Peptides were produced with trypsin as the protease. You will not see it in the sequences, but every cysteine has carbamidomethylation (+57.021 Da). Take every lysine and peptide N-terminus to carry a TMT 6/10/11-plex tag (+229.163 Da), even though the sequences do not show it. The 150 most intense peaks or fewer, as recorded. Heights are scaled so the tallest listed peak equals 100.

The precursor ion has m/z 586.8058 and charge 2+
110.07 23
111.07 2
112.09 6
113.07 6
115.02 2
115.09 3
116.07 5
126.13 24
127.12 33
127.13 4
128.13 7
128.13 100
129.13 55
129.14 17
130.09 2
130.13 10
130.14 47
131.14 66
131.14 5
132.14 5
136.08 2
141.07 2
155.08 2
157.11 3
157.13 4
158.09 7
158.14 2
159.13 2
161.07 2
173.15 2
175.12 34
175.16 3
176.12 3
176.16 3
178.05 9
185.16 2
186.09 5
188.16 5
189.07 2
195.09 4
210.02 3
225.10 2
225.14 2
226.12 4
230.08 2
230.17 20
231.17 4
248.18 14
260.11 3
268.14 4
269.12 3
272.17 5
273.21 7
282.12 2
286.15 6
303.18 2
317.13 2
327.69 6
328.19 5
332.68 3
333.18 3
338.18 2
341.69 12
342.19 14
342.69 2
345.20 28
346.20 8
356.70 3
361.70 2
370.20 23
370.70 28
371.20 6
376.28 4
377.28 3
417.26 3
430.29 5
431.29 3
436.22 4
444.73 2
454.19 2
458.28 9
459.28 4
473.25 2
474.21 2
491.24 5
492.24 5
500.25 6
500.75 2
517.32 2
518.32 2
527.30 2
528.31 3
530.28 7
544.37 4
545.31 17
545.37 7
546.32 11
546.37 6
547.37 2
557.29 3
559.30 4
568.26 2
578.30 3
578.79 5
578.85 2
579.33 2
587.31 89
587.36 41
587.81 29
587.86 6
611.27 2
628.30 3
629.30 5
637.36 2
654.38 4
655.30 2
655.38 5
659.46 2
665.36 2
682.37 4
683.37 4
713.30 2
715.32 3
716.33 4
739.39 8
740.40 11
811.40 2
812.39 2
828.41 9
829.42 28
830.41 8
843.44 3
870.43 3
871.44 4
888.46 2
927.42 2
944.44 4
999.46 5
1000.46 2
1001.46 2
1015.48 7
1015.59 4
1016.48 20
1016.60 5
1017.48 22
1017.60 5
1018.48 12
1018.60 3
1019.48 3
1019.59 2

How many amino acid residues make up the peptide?
A total of 8 residues.

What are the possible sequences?
DLSHGMQR [confident, 99%]

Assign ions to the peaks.
  110.07 H immonium
  111.07 H immonium 13C
  112.09 R-NH3 immonium
  126.13 tag reporter
  127.12 tag reporter
  127.13 tag reporter
  128.13 tag reporter
  128.13 tag reporter
  129.13 tag reporter
  129.14 tag reporter
  130.13 tag reporter
  130.14 tag reporter
  131.14 tag reporter
  131.14 tag reporter
  132.14 tag reporter 13C
  157.11 y1-H2O
  158.09 y1-NH3
  175.12 y1
  176.12 y1 13C
  230.17 intact tag
  231.17 intact tag 13C
  282.12 SHG internal
  286.15 y2-NH3
  303.18 y2
  317.13 GMQ internal
  332.68 b4-H2O++
  338.18 LSH internal
  341.69 b4++
  345.20 b1
  346.20 b1 13C
  370.20 b5++
  430.29 a2
  431.29 a2 13C
  454.19 HGMQ internal
  458.28 b2
  459.28 b2 13C
  474.21 y4-NH3
  491.24 y4
  517.32 a3
  527.30 b3-H2O
  545.31 b3
  546.32 b3 13C
  611.27 y5-NH3
  628.30 y5
  654.38 a4
  682.37 b4
  715.32 y6
  739.39 b5
  828.41 y7
  870.43 b6

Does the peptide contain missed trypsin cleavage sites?
No site was missed.

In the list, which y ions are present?
y1, y2, y4, y5, y6 and y7.

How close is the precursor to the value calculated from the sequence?
Referenced to the computed m/z of 586.8058, the error is 0.0 ppm.

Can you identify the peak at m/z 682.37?
Identity of m/z 682.37: b4 - the first 4 residues (DLSH), charge 1+.